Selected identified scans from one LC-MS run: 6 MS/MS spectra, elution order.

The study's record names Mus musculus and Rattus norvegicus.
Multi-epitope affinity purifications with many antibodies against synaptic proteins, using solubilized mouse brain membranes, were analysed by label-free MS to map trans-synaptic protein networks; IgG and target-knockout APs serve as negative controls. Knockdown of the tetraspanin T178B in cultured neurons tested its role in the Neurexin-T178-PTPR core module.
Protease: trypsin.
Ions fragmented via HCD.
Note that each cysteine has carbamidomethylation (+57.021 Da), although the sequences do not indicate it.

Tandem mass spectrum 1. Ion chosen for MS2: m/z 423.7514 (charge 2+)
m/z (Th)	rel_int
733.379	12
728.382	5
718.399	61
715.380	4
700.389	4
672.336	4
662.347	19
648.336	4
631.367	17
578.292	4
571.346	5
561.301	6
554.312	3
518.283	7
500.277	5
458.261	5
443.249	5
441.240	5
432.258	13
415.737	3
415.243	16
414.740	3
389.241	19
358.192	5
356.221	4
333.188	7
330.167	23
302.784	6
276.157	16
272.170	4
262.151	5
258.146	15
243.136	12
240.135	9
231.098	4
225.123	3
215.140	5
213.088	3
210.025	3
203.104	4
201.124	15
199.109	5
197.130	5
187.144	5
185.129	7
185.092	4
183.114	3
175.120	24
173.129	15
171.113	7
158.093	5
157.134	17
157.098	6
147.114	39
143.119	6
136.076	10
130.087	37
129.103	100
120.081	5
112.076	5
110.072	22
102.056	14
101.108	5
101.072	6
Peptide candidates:
  KSLELEK (99%)
Bond coverage: 6 of 6
Order not shown by the fragments: none
What each peak is:
101.108,a1
102.056,immonium E
129.103,y1-H2O
130.087,y1-NH3
147.114,y1
199.109,b2-NH3
258.146,y2-H2O
276.157,y2
330.167,SLE internal
356.221,LEL internal
389.241,y3
441.240,b4-NH3
443.249,SLEL internal
458.261,b4
500.277,y4-H2O
518.283,y4
571.346,b5
631.367,y5
700.389,b6
718.399,y6

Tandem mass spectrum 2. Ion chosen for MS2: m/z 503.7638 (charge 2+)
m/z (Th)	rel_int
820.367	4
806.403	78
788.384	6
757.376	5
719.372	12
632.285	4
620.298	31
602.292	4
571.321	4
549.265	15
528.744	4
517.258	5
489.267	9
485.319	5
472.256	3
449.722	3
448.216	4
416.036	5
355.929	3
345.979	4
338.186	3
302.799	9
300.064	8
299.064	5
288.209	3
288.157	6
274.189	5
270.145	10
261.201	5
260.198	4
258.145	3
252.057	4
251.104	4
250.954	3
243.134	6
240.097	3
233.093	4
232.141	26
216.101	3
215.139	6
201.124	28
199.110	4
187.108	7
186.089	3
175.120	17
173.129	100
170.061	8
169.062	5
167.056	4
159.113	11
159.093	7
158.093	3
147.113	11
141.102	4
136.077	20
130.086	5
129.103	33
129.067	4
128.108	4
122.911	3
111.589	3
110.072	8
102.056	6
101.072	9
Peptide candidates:
  TVSVATTDGR (99%)
Bond coverage: 7 of 9
From protein: Low-density lipoprotein receptor-related protein 8 (Lrp8, A6JYS8)
Protein's organism: Rattus norvegicus
Order not shown by the fragments: T1-V2, T7-D8
What each peak is:
158.093,y1-NH3
159.113,VS-CO internal
173.129,a2
175.120,y1
187.108,VS internal
201.124,b2
232.141,y2
258.145,SVA internal
270.145,b3-H2O
288.157,b3
448.216,y4
549.265,y5
602.292,y6-H2O
620.298,y6
719.372,y7
757.376,b8-H2O
806.403,y8

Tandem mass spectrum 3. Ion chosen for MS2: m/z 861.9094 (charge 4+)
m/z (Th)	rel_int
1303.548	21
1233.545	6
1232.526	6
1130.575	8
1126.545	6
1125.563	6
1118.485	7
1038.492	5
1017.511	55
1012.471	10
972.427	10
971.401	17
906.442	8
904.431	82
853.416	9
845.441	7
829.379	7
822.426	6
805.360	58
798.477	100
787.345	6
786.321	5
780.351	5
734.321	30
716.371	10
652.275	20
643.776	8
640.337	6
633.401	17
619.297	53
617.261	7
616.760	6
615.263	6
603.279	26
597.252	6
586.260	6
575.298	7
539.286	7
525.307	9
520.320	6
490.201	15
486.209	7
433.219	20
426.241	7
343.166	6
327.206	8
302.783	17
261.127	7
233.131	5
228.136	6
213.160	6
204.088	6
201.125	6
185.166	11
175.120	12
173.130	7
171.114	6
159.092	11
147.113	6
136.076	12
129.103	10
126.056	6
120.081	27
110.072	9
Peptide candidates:
  FGSHGEGNGQFNAPTGVAVDSNGNIIVADWGNSR (90%)
Bond coverage: 16 of 33
Order not shown by the fragments: F1-G5, G7-N8, G9-Q10, P14-V17, A18-N24, G31-S33
What each peak is:
110.072,immonium H
120.081,immonium F
159.092,immonium W
171.114,VA internal
175.120,y1
185.166,IV-CO internal
213.160,IV internal
228.136,NI internal
327.206,GVAV internal
433.219,y4
486.209,b5
525.307,PTGVAV internal
597.252,b6-H2O
615.263,b6
616.760,b12²⁺
617.261,b12²⁺ 13C
619.297,y5
643.776,b13-NH3²⁺
652.275,b13²⁺
734.321,y6
786.321,b8
787.345,y7-H2O
805.360,y7
829.379,b17²⁺
904.431,y8
971.401,b10
1017.511,y9
1118.485,b11
1130.575,y10
1232.526,b12
1303.548,b13

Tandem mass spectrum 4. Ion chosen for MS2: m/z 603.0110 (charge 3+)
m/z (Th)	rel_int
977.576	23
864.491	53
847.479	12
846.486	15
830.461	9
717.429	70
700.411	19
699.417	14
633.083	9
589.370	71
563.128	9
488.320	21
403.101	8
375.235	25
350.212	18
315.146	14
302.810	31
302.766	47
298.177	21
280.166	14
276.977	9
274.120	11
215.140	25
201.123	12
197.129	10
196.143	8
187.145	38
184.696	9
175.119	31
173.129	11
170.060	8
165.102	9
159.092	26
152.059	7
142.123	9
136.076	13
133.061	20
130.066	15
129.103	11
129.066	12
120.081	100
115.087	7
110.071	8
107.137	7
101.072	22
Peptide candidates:
  LTTLSWQLFQTLSLR (99%)
Bond coverage: 9 of 14
Order not shown by the fragments: T3-Q7, S13-L14
What each peak is:
101.072,immonium Q
120.081,immonium F
159.092,immonium W
173.129,LS-CO internal
175.119,y1
187.145,a2
197.129,b2-H2O
201.123,LS internal
215.140,b2
274.120,SW internal
298.177,b3-H2O
315.146,WQ internal
350.212,y6-H2O²⁺
375.235,y3
488.320,y4
589.370,y5
699.417,y6-H2O
700.411,y6-NH3
717.429,y6
846.486,y7-H2O
847.479,y14²⁺
864.491,y7
977.576,y8

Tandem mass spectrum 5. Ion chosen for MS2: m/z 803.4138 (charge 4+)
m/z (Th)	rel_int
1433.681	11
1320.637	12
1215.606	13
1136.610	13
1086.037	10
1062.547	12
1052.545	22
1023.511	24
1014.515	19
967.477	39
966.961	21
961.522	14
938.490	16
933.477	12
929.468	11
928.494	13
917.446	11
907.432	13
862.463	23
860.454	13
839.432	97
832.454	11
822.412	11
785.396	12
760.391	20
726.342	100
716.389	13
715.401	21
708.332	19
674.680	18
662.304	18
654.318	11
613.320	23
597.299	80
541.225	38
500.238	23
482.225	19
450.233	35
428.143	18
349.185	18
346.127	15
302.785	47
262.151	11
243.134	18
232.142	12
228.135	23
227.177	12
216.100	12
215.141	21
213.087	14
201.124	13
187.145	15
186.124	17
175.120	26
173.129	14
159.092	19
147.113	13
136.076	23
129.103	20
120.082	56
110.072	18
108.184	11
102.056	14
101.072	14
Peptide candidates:
  TPDSVIIDSLGQEERYELLNVLEFTSSR (99%)
Bond coverage: 14 of 27
From protein: Phospholipid-transporting ATPase (Atp8a1, A6JDA0)
Protein's organism: Rattus norvegicus
Order not shown by the fragments: T1-V5, I7-E13, E14-E17
What each peak is:
101.072,immonium Q
102.056,immonium E
120.082,immonium F
136.076,immonium Y
173.129,SL-CO internal
175.120,y1
201.124,SL internal
213.087,PD internal
215.141,EL-CO internal
227.177,II internal
228.135,LN internal
243.134,EL internal
262.151,y2
349.185,y3
450.233,y4
482.225,b5-H2O
500.238,b5
597.299,y5
613.320,b6
708.332,y6-H2O
726.342,y6
822.412,y7-NH3
839.432,y7
928.494,y15²⁺
938.490,y8
966.961,b17²⁺
1014.515,b18-H2O²⁺
1023.511,b18²⁺
1052.545,y9

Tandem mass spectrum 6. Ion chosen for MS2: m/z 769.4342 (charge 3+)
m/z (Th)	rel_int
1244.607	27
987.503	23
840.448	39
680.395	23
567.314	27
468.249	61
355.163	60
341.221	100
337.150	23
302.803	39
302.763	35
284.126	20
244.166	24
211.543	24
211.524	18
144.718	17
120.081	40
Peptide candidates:
  [Gln->pyro-Glu]-QATAIVLLGVIGAEFGAEIEPPK (90%)
Bond coverage: 10 of 22
Order not shown by the fragments: Q1-T3, L8-I11, G12-E14, G16-E20, P22-K23
What each peak is:
120.081,immonium F
244.166,y2
284.126,b3
337.150,b4-H2O
341.221,y3
355.163,b4
468.249,b5
567.314,b6
680.395,b7
840.448,y8
987.503,y9
1244.607,y12